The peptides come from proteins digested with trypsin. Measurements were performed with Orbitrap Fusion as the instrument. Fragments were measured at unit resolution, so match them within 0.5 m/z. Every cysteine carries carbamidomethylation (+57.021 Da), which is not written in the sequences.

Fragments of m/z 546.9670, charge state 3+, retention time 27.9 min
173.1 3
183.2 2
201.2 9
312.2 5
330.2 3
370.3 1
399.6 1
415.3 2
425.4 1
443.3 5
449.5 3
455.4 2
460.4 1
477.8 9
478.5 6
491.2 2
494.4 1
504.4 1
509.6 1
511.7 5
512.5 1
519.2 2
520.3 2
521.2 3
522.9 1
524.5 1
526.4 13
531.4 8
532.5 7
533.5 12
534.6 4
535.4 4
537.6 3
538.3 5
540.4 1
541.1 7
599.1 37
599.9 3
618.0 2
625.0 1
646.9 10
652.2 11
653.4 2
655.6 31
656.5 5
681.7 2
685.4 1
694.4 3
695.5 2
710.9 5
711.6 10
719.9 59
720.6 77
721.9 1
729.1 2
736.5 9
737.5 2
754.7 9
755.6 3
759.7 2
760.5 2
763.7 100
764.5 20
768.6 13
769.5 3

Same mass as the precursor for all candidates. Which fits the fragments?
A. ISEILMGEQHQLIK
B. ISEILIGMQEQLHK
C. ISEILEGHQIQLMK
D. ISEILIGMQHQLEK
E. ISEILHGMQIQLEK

Final answer: C, ISEILEGHQIQLMK. b and y ion matches: 7 for A, 7 for B, 15 for C, 7 for D and 7 for E.

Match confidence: firm, 99%
Matched peaks:
a2 173.1
b2 201.2
b3-H2O 312.2
b3 330.2
b4 443.3
y7(2+) 449.5
y8(2+) 477.8
y9-H2O(2+) 533.5
b5-H2O 538.3
y10(2+) 599.1
y11(2+) 655.6
y12(2+) 719.9
y13-H2O(2+) 754.7
y13(2+) 763.7